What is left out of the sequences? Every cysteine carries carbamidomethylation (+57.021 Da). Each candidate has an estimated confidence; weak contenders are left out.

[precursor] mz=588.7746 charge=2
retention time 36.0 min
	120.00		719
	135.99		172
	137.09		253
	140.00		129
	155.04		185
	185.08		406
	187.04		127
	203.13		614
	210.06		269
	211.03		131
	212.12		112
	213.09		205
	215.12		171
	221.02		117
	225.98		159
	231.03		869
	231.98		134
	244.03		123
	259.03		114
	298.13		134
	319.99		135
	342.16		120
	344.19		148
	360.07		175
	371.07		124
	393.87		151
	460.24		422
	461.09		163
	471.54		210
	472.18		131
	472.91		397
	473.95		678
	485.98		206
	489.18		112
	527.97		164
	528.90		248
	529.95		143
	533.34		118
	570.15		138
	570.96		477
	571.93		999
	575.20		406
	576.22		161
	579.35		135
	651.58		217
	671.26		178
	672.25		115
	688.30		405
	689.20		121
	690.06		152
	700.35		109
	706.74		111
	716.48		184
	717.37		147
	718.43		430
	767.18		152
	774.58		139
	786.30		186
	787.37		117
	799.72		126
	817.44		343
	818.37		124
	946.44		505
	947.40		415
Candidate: TEEEIDGAFR(+10) (0.99)
Modified residues: a heavy SILAC label on R10
Theoretical neutral mass: 1175.5334 Da
Precursor mass error: +1.1 ppm
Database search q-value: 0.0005
Measured neutral mass: 1175.535 Da
Residues the ladder does not order: T1-E2, G7-F9
Peak assignments: y1 at 185.08, y4 at 460.24, y5 at 575.20, y6 at 688.30, y7 at 817.44, y8 at 946.44, y8(2+) at 473.95, b2 at 231.03, b3 at 360.07, b4 at 489.18, y6-NH3 at 671.26, b2-H2O at 213.09, b3-H2O at 342.16, a2 at 203.13, imm(F) at 120.00, y4 iso1 at 461.09, y5 iso1 at 576.22, y6 iso1 at 689.20, y7 iso1 at 818.37

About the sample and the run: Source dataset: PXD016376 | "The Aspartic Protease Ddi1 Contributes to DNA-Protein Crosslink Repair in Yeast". The sample was obtained from Saccharomyces cerevisiae. Sample conditions: material: chromatin fraction. The peptides come from proteins digested with trypsin. Fragmentation by HCD; spectra measured on Orbitrap Fusion. Fragment m/z values are accurate only to about 0.5.